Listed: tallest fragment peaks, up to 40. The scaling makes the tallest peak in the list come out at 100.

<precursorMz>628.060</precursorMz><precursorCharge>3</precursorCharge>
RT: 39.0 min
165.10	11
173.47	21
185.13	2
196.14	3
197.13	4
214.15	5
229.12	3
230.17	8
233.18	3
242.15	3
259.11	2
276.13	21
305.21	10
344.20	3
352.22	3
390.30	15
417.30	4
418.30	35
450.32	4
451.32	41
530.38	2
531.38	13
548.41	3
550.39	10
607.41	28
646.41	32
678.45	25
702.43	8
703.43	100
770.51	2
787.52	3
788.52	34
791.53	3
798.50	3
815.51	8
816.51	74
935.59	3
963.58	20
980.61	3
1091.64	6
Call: (itraq8)-ILDGIFQIAGVK(itraq8)
Est. probability: 0.99
Also possible: none
Mods: an iTRAQ 8-plex tag on the N-terminus and an iTRAQ 8-plex tag on K12
Theoretical neutral mass: 1881.1549 Da
Intensity explained: 84%
Bond coverage: 11 of 11
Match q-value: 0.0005
Protein: Histidine--tRNA ligase, mitochondrial (HTS1, P07263)
Protein positions: 215-226
Species: Saccharomyces cerevisiae
Interpreted peaks:
165.10	11 "unknown"
173.47	21 "unknown"
185.13	2 "int(IA)"
196.14	3 "unknown"
197.13	4 "unknown"
214.15	5 "int(QI-CO)"
229.12	3 "int(LD)"
230.17	8 "unknown"
233.18	3 "unknown"
242.15	3 "int(QI)"
259.11	2 "unknown"
276.13	21 "int(FQ)"
305.21	10 "cleaved tag"
344.20	3 "unknown"
352.22	3 "unknown"
390.30	15 "a1"
417.30	4 "unknown"
418.30	35 "b1"
450.32	4 "unknown"
451.32	41 "y1"
530.38	2 "unknown"
531.38	13 "b2"
548.41	3 "unknown"
550.39	10 "y2"
607.41	28 "y3"
646.41	32 "b3"
678.45	25 "y4"
702.43	8 "unknown"
703.43	100 "b4"
770.51	2 "unknown"
787.52	3 "unknown"
788.52	34 "a5"
791.53	3 "y5"
798.50	3 "b5-H2O"
815.51	8 "unknown"
816.51	74 "b5"
935.59	3 "a6"
963.58	20 "b6"
980.61	3 "unknown"
1091.64	6 "b7"

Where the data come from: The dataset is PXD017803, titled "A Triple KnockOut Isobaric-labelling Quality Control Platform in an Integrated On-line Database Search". This one is from Saccharomyces cerevisiae. The proteins had been digested by trypsin. For these spectra the fragmentation method was HCD.